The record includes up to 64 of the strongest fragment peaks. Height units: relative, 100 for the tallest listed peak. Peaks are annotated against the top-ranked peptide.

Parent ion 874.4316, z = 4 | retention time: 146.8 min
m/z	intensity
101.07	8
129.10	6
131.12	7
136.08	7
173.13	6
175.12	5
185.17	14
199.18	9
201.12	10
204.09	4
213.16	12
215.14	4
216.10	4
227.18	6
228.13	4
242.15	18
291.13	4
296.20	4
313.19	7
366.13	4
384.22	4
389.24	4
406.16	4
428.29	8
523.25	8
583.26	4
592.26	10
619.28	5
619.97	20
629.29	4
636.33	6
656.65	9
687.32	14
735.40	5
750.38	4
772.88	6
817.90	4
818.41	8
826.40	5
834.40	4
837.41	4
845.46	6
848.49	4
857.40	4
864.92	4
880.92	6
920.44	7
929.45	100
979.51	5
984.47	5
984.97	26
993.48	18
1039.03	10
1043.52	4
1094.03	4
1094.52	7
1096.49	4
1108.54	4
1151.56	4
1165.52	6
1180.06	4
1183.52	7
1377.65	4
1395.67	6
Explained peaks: y1 at 175.12 | y13²⁺ at 772.88 | y14²⁺ at 837.41 | y15²⁺ at 880.92 | y16²⁺ at 929.45 | y16³⁺ at 619.97 | y17²⁺ at 993.48 | y25³⁺ at 920.44 | y30³⁺ at 1094.52 | b2 at 213.16 | b7 at 735.40 | b8 at 848.49 | b14 at 1395.67 | y17-H2O²⁺ at 984.47 | y17-NH3²⁺ at 984.97 | b14-H2O at 1377.65 | a2 at 185.17 | int(SI-CO) at 173.13 | int(SI) at 201.12 | int(NT) at 216.10 | int(LN) at 228.13 | int(QL) at 242.15 | int(AQL) at 313.19 | int(PPEAQ) at 523.25 | int(PPEAQL) at 636.33 | imm. Q at 101.07
Best match: VLPPEAQLNSSGDSIQPSEVNQNTAENIEKER selected as M+1 [0.85]
Modifications: none; Monoisotopic mass: 3492.6968 Da; Share of listed intensity explained: 60%; Taxon: Homo sapiens; Measured neutral mass: 3493.697 Da (M+1 peak); Order taken from the database: V1-L2, P3-Q7, N9-S14, V20-E31

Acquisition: The sample was obtained from Homo sapiens. Recorded for this sample: material: cells; strain: 143B.TK- and its rho0 derivative (mixed); method: SILAC labelling, Q Exactive; silac mix: rho0 cells versus parental 143B.TK- cells. The protein sample was treated with trypsin for digestion. The data were collected using HCD fragmentation.